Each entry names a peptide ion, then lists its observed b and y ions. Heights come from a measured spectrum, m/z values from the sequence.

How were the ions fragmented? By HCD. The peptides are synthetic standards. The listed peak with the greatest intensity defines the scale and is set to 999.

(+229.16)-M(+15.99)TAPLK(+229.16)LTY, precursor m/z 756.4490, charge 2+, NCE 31
(182.081;10) "y1"
(283.129;20) "y2"
(377.206;250) "b1"
(478.253;150) "b2"
(482.307;30) "y6++"
(549.290;330) "b3"
(558.846;310) "b6++"
(615.388;420) "b7++"
(665.912;390) "b8++"
(753.471;250) "y4"
(759.427;80) "b5"
(866.555;50) "y5"
(963.608;999) "y6"
(1034.645;879) "y7"
(1135.692;430) "y8"

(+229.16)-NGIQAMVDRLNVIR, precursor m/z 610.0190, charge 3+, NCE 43
(175.119;999) "y1"
(288.203;70) "y2"
(344.213;150) "b1"
(385.753;430) "y6++"
(387.271;70) "y3"
(401.235;430) "b2"
(443.267;20) "y7++"
(492.801;10) "y8++"
(501.314;140) "y4"
(514.319;549) "b3"
(558.321;40) "y9++"
(593.840;70) "y10++"
(607.829;70) "b9++"
(614.398;250) "y5"
(642.377;390) "b4"
(657.869;50) "y11++"
(664.371;40) "b10++"
(713.414;370) "b5"
(714.411;130) "y12++"
(721.393;400) "b11++"
(742.922;50) "y13++"
(770.500;40) "y6"
(770.927;100) "b12++"
(844.455;120) "b6"
(943.523;30) "b7"
(1058.550;50) "b8"

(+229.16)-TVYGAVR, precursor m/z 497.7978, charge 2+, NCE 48
(175.119;999) "y1"
(274.187;70) "y2"
(331.218;559) "b1"
(345.224;40) "y3"
(402.246;90) "y4"
(430.286;569) "b2"
(565.309;90) "y5"
(593.350;330) "b3"
(650.371;829) "b4"
(664.378;100) "y6"
(721.408;190) "b5"

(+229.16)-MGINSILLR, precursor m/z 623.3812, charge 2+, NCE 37
(175.119;999) "y1"
(288.203;80) "y2"
(361.211;250) "b1"
(401.287;80) "y3"
(418.232;190) "b2"
(514.371;40) "y4"
(531.316;180) "b3"
(601.403;80) "y5"
(645.359;220) "b4"
(715.446;160) "y6"
(732.391;719) "b5"
(828.530;80) "y7"
(845.475;729) "b6"
(885.552;460) "y8"
(958.559;549) "b7"
(1071.643;200) "b8"

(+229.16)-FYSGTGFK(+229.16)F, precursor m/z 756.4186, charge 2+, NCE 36
(166.086;20) "y1"
(377.239;999) "b1"
(523.344;490) "y2"
(540.302;539) "b2"
(627.334;410) "b3"
(670.413;230) "y3"
(673.879;350) "b8++"
(684.355;240) "b4"
(727.434;509) "y4"
(785.403;300) "b5"
(828.482;250) "y5"
(842.425;350) "b6"
(885.503;480) "y6"
(972.535;709) "y7"
(989.493;390) "b7"
(1135.599;759) "y8"

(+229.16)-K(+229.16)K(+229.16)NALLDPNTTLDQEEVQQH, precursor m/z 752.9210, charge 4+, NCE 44
(156.077;300) "y1"
(284.135;50) "y2"
(294.218;10) "b1++"
(353.581;40) "b3+++"
(377.260;140) "b4+++"
(412.194;50) "y3"
(414.955;170) "b5+++"
(452.650;70) "b6+++"
(472.847;30) "b2++"
(490.992;819) "b7+++"
(511.262;50) "y4"
(523.343;40) "b8+++"
(529.868;130) "b3++"
(561.357;40) "b9+++"
(565.387;210) "b4++"
(587.428;40) "b1"
(621.929;290) "b5++"
(640.305;30) "y5"
(678.471;150) "b6++"
(735.984;999) "b7++"
(769.348;20) "y6"
(784.511;10) "b8++"
(841.532;80) "b9++"
(1012.433;20) "y8"
(1058.729;20) "b3"
(1129.766;10) "b4"
(1242.850;20) "b5"
(1470.961;20) "b7"

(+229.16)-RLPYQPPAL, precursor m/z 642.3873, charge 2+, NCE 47
(132.102;70) "y1"
(203.139;170) "y2"
(300.192;999) "y3"
(380.239;270) "b4++"
(386.271;769) "b1"
(397.245;789) "y4"
(444.269;629) "b5++"
(492.795;190) "b6++"
(499.355;130) "b2"
(541.321;30) "b7++"
(596.408;90) "b3"
(759.471;370) "b4"
(887.530;240) "b5"

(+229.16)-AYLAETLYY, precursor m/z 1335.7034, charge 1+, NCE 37
(301.207;609) "b1"
(345.145;20) "y2"
(464.271;999) "b2"
(577.355;799) "b3"
(648.392;559) "b4"
(777.434;659) "b5"
(878.482;310) "b6"
(991.566;30) "b7"

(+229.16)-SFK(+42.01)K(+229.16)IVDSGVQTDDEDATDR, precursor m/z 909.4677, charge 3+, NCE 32
(175.119;410) "y1"
(290.146;20) "y2"
(317.202;80) "b1"
(391.194;30) "y3"
(462.231;440) "y4"
(464.271;40) "b2"
(496.321;180) "b4++"
(552.863;270) "b5++"
(577.258;80) "y5"
(602.397;260) "b6++"
(634.376;60) "b3"
(659.910;999) "b7++"
(703.426;110) "b8++"
(706.300;200) "y6"
(731.937;240) "b9++"
(781.471;200) "b10++"
(821.327;200) "y7"
(845.501;270) "b11++"
(896.024;50) "b12++"
(936.354;50) "y8"
(953.538;100) "b13++"
(1011.051;140) "b14++"
(1037.402;80) "y9"
(1047.013;30) "y17++"
(1075.573;30) "b15++"
(1133.086;130) "b16++"
(1165.460;50) "y10"
(1205.600;30) "y19++"
(1276.642;100) "b19++"
(1321.550;40) "y12"
(1408.582;170) "y13"
(1523.609;40) "y14"